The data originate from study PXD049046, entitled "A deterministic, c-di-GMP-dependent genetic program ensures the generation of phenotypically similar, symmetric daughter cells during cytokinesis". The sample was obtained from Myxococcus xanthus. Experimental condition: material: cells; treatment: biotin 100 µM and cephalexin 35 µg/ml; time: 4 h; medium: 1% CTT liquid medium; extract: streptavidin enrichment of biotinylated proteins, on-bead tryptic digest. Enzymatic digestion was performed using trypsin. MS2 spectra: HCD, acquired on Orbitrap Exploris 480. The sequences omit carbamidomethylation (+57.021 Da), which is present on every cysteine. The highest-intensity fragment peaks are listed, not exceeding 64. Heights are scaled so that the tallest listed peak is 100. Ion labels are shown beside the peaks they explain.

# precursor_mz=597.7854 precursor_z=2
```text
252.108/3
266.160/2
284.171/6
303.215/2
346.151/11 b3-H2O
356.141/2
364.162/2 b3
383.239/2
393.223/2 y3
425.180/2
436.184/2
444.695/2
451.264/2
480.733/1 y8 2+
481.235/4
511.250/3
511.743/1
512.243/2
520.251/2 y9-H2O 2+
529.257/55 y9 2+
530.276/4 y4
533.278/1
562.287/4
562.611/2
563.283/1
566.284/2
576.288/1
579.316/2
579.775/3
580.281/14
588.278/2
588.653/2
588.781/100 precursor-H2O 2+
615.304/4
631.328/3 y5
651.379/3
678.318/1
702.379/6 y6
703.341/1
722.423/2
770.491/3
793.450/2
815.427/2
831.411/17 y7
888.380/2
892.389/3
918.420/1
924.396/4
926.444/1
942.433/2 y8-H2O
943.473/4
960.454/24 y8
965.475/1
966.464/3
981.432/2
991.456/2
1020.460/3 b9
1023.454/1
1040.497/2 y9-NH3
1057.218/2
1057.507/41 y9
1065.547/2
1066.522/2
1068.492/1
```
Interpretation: HPEEATHFAR
ID confidence: high, 99%
PTMs: none | Intensity explained: 70% | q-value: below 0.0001 | Protein: O-methyltransferase family protein (MXAN_2296, Q1DA06) | Protein's organism: Myxococcus xanthus | Precursor neutral mass: 1193.556 Da | Order not shown by the fragments: F8-A9